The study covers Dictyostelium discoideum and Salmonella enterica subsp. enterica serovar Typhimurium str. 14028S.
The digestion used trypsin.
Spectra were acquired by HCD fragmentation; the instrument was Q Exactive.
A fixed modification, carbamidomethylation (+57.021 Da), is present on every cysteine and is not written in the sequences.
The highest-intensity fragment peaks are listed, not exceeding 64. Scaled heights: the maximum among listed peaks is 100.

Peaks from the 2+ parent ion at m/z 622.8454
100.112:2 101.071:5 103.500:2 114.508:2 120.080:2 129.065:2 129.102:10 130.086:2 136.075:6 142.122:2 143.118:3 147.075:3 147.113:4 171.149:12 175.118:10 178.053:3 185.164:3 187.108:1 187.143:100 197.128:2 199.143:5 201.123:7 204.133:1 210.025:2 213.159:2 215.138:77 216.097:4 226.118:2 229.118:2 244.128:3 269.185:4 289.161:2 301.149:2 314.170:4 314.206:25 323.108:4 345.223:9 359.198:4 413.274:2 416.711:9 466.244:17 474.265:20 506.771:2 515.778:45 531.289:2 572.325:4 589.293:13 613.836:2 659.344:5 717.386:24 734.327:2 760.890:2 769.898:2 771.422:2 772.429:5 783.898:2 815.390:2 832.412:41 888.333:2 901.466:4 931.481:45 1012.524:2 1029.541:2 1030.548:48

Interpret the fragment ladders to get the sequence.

Precursor m/z 622.8454 at 2+ works out to 1243.676 Da neutral mass.

y ladder, read from the C-terminal end, beginning with water plus a proton (19.018):
y1 175.118: +156.100 = R
y3 345.223: +170.105 = a gap that could be A + V, or G + L/I
y4 474.265: +129.042 = E
y5 589.293: +115.028 = D
y6 717.386: +128.093 = K
y7 832.412: +115.026 = D
y8 931.481: +99.069 = V
y9 1030.548: +99.067 = V
Subtracting the last y ion from MH+: 214.14 = a gap that could be L/I + T

The b-ion series, read from the N-terminus, with a start of 1.007 (one proton):
b2 215.138: +214.131 = a gap that could be L/I + T
b3 314.206: +99.068 = V
b4 413.274: +99.068 = V
b ion 771.422: +358.148 = a gap of unknown composition

Reading, N- to C-terminus: <gap 214.131>VVDKDE<gap 170.105>R (unresolved stretches are given as masses).

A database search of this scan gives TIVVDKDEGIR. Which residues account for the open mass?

Gap 214.131 -> TI (214.132)
Gap 170.105 -> GI (170.106)
Calculated mass 1243.677 Da; observed 1243.676 Da.

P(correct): 0.99
Fragment matches: 175.118: y1, 345.223: y3, 474.265: y4, 589.293: y5, 717.386: y6, 359.198: y6²⁺, 832.412: y7, 416.711: y7²⁺, 931.481: y8, 466.244: y8²⁺, 1030.548: y9, 515.778: y9²⁺, 572.325: y10²⁺, 215.138: b2, 314.206: b3, 413.274: b4, 771.422: b7, 815.390: y7-NH3, 506.771: y9-H2O²⁺, 197.128: b2-H2O, 187.143: a2, 613.836: parent-H2O²⁺, 171.149: internal VV-CO, 185.164: internal IV-CO, 199.143: internal VV, 213.159: internal IV, 244.128: internal DK, 314.170: internal VVD